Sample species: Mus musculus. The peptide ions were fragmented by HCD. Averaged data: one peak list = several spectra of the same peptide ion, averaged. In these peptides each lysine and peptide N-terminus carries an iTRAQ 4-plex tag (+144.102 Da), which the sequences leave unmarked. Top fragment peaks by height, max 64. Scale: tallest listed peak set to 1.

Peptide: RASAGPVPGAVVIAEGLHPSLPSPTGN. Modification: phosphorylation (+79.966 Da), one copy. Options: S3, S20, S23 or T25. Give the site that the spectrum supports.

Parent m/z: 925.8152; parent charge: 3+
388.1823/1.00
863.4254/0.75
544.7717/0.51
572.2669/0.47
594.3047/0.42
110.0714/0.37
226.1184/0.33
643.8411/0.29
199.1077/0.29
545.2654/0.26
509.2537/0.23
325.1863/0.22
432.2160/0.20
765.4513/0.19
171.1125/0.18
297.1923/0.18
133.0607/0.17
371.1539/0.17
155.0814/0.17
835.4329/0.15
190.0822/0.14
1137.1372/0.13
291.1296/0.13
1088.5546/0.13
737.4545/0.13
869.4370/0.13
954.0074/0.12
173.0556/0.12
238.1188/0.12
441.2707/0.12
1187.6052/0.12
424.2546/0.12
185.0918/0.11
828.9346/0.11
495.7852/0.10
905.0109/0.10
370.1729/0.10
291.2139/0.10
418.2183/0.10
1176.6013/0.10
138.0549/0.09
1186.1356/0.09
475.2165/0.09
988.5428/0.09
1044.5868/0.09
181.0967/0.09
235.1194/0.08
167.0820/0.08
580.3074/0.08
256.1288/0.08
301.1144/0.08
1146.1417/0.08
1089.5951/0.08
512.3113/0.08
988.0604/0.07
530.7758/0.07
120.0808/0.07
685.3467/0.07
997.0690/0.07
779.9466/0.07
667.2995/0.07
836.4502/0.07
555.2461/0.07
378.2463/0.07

S3 is the modified position, so the peptide reads RAS(ph)AGPVPGAVVIAEGLHPSLPSPTGN. The evidence from b10(2+) at 544.7717, b11(2+) at 594.3047 and b7 at 863.4254 fits S3 and not S20. b10(2+) at 544.7717, y6 at 572.2669 and b7 at 863.4254: consistent with S3, not with S23. Fits S3, not T25: y4 at 388.1823, b10(2+) at 544.7717 and b7 at 863.4254.

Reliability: 99%
Explained peaks:
immonium H 110.0714
y1 133.0607
GP internal 155.0814
PS-H2O internal 167.0820
AV internal 171.1125
y2-NH3 173.0556
PT-H2O internal 181.0967
PS internal 185.0918
y2 190.0822
PT internal 199.1077
AGP internal 226.1184
HP internal 235.1194
PTG-H2O internal 238.1188
PTG internal 256.1288
y3 291.1296
AGPV internal 325.1863
y4-H2O 370.1729
y4-NH3 371.1539
y4 388.1823
PGAVV internal 424.2546
b7(2+) 432.2160
b3-H3PO4 441.2707
y5 475.2165
b10-H3PO4(2+) 495.7852
b9(2+) 509.2537
b4-H3PO4 512.3113
b10(2+) 544.7717
b10(2+) iso1 545.2654
y6-NH3 555.2461
y6 572.2669
b11(2+) 594.3047
b12(2+) 643.8411
b5 667.2995
y7 685.3467
b7-H3PO4 765.4513
b16-H3PO4(2+) 779.9466
b16(2+) 828.9346
a7 835.4329
a7 iso1 836.4502
b7 863.4254
y9 869.4370
b18-H3PO4(2+) 905.0109
b18(2+) 954.0074
y12 1176.6013
b11 1187.6052